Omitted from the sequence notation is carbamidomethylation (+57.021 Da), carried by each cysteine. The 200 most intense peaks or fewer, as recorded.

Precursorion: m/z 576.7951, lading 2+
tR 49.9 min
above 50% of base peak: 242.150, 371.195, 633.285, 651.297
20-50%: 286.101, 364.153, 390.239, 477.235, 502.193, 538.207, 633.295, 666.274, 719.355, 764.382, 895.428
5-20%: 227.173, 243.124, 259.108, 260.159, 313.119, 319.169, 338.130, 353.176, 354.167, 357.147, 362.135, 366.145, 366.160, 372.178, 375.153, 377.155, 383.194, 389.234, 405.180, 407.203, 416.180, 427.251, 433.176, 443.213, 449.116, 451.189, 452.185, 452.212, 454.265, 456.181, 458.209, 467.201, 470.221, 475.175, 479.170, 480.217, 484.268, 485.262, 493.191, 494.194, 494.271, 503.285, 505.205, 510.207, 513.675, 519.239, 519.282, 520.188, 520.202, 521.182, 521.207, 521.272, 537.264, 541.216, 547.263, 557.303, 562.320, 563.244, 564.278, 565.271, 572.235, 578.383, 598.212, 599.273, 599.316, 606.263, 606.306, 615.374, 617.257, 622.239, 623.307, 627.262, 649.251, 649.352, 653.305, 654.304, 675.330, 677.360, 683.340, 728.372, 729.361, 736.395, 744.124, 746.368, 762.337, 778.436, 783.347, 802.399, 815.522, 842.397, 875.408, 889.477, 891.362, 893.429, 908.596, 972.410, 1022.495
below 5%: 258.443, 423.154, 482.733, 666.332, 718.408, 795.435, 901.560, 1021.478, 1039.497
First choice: SSAEYLLEQL
How sure: 0.98
Could also be: -
Precursor mass error: +4.0 ppm; Intensity explained: 34%; Backbone bonds with an ion: 6 of 9; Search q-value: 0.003; Protein: Glutathione-dependent peroxiredoxin (CCNA_03505, A0A0H3CD91); Residues: 151-160; Protein's organism: Caulobacter vibrioides; Cleavage: one end was not made by the enzyme
Interpreted peaks: y2 +QL (260.16); y5 +LLE (615.37); y6 +Y (778.44); b4 (375.15); b5 +Y (538.21); b6 +L (651.30); b7 +L (764.38); b8 +E (893.43); b9 +Q (1021.48); y2-H2O (242.15); y3-H2O (371.20); y3-NH3 (372.18); y4-H2O (484.27); y4-NH3 (485.26); y7-H2O (889.48); b4-H2O (357.15); b5-H2O (520.20); b6-H2O (633.29); b7-H2O (746.37); b8-H2O (875.41); a6 (623.31); int. AEY (364.15); int. YLL (390.24); int. AEYL (477.24); int. EYLL (519.28)

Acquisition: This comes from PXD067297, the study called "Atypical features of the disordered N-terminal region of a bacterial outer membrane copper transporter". The sample was sourced from Caulobacter vibrioides NA1000. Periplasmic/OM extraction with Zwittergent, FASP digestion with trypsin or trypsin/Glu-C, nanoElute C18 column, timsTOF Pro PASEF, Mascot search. Sample conditions: strain: NA1000; medium: PYE. Proteolytic enzyme: trypsin. Source instrument: timsTOF Pro.